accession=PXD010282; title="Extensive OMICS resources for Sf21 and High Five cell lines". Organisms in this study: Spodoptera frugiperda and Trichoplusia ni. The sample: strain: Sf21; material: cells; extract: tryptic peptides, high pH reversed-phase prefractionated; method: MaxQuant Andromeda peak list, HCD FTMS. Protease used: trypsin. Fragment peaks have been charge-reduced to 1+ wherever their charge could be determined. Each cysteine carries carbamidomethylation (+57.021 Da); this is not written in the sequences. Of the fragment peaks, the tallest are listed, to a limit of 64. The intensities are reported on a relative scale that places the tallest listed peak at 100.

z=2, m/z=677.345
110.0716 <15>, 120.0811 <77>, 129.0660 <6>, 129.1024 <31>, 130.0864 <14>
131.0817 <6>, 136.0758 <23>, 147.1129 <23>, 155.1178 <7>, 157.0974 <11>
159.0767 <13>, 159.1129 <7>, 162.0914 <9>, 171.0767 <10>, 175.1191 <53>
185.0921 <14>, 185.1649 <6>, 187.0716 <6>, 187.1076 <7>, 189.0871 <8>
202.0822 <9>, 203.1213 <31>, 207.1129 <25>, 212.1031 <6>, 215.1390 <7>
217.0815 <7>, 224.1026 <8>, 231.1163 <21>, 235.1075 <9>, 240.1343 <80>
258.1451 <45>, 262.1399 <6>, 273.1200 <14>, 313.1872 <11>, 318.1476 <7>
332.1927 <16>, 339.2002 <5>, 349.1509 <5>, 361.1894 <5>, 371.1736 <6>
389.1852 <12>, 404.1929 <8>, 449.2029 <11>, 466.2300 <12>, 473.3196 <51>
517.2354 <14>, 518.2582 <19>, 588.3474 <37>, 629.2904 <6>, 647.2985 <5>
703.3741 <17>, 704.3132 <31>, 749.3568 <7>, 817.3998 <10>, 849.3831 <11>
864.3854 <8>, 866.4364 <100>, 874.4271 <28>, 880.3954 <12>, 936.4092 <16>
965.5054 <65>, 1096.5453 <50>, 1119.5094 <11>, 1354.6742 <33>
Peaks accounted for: {"y1 +R": 175.1191, "y4 +GLK": 473.3196, "y5 +D": 588.3474, "y6 +D": 703.3741, "y7 +Y": 866.4364, "y8 +V": 965.5054, "y9 +M": 1096.5453, "b2 +AS": 159.0767, "b3 +V": 258.1451, "b4 +M": 389.1852, "b3-18": 240.1343, "b4-18": 371.1736, "a2": 131.0817, "a4": 361.1894, "internal SV-28": 159.1129, "internal SV": 187.1076, "internal VM-28": 203.1213, "internal VM": 231.1163, "internal SVM": 318.1476, "Imm-Y": 136.0758}
Peptide candidates:
* ASVMVYDDGLKR, secure, 99%
Mods: none
Chemical formula: C58H96N16O19S
Matched intensity: 51%
Neutral mass: 1352.675 Da
Order taken from the database: A1-S2, G9-K11